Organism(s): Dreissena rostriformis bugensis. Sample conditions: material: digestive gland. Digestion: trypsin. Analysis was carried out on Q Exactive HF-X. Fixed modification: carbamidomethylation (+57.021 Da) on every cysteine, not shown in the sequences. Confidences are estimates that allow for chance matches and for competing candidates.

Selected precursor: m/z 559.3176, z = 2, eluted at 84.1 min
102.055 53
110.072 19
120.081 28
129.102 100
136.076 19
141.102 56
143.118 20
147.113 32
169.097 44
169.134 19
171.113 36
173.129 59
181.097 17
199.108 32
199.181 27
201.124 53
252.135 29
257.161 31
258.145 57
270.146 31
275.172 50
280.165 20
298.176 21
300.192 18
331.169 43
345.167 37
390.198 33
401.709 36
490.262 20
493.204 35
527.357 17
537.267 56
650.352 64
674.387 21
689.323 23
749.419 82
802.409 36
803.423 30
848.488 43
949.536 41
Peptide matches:
1. APTVVLFDQK (near certain)
Modified residues: none; Formula: C52H84N12O15; Monoisotopic mass: 1116.6179 Da; Matched intensity: 69%; Bonds covered: 8 of 9; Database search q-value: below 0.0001; Source protein: Heat shock 70 kDa protein (DPMN_116257, A0A9D4KMT0)
Labelled peaks: imm F 120.081 | y1-H2O 129.102 | a2 141.102 | y1 147.113 | b2 169.097 | int. PT-CO 171.113 | int. TV-CO 173.129 | int. PT-H2O 181.097 | int. PT 199.108 | int. TV 201.124 | b3-H2O 252.135 | y2-H2O 257.161 | y2-NH3 258.145 | b3 270.146 | y2 275.172 | int. PTV-H2O 280.165 | int. PTV 298.176 | int. TVV 300.192 | y3 390.198 | y4 537.267 | y5 650.352 | y6 749.419 | y7 848.488 | y8 949.536